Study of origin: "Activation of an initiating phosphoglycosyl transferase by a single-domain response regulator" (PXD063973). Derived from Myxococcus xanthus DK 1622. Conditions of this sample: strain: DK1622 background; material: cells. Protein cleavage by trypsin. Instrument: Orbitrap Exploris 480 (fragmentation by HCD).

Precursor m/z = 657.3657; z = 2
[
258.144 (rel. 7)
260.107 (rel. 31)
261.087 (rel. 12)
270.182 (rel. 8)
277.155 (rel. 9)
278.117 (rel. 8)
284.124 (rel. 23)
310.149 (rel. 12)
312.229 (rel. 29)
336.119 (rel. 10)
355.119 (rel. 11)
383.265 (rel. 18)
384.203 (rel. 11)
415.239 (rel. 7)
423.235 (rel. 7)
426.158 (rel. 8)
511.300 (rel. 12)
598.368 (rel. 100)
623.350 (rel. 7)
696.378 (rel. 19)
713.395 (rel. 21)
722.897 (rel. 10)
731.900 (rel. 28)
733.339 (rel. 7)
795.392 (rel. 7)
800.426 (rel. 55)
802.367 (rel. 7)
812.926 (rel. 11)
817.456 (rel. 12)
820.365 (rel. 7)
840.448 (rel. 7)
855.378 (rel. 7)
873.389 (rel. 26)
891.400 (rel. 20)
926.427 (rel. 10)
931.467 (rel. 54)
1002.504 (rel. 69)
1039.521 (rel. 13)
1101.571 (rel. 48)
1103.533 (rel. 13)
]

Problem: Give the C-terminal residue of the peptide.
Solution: Arginine (R).

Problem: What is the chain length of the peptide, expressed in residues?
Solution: It has 12 residues.

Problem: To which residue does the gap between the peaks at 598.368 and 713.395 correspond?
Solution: A gap of 115.027 fits aspartate (D), residue mass 115.027.

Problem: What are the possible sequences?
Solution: LVVAMSDPLNVR (confidence 0.99)

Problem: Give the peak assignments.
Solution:
mz,ion
270.182,internal VVA
312.229,b3
383.265,b4
598.368,y5
713.395,y6
800.426,y7
931.467,y8
1002.504,y9
1101.571,y10

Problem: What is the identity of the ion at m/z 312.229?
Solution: Identity of m/z 312.229: b3 - the first 3 residues (LVV), charge 1+.

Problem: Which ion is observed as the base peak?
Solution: At m/z 598.368 the ion is y5, which denotes the last 5 residues (PLNVR), charge 1+.

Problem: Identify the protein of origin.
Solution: General secretion pathway protein E, N-terminal domain protein (MXAN_4667, Q1D3E0), residues 101 to 112.

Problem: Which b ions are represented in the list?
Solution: b3 and b4.